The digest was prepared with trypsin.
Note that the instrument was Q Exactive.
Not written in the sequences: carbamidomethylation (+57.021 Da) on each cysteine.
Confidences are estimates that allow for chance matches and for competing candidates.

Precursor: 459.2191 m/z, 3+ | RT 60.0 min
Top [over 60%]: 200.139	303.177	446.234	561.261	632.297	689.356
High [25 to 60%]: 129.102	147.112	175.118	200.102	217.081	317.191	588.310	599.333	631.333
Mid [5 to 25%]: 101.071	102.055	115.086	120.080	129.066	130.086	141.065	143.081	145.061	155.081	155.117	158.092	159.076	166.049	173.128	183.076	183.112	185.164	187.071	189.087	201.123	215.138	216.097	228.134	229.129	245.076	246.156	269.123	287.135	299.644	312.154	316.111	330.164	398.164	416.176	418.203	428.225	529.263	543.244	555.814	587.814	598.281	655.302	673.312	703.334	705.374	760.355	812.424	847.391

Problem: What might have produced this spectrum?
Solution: AQSELSGAADEAAR
Match probability: 0.99

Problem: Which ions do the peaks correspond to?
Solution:
561.261: y5
446.234: y4
632.297: y6
317.191: y3
175.118: y1
200.102: b2
217.081: int(SE)
246.156: y2
760.355: y8
183.112: int(LS-H2O)
847.391: y9
187.071: int(AD)
183.076: b2-NH3
101.071: imm. Q
102.055: imm. E
173.128: int(LS-CO)
229.129: y2-NH3
216.097: int(QS)
115.086: int(AA-CO)
673.312: b7
330.164: int(SEL)
245.076: int(DE)
416.176: b4
159.076: int(AD-CO)
703.334: y7
428.225: y4-H2O
145.061: int(SG)
189.087: int(SE-CO)
129.066: int(GA)
158.092: y1-NH3
655.302: b7-H2O
201.123: int(LS)
287.135: b3
143.081: int(AA)
398.164: b4-H2O
316.111: int(ADE)
312.154: int(SEL-H2O)
269.123: b3-H2O
598.281: b6-H2O
529.263: b5

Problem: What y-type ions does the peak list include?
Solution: y1, y2, y3, y4, y5, y6, y7, y8 and y9.

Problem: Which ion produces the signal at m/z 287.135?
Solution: m/z 287.135 corresponds to b3, i.e. the first 3 residues (AQS), charge 1+.

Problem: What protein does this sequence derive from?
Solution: ATP synthase F(1) complex subunit delta, mitochondrial (Atp5f1d, Q9D3D9, Mus musculus), residues 137 to 150.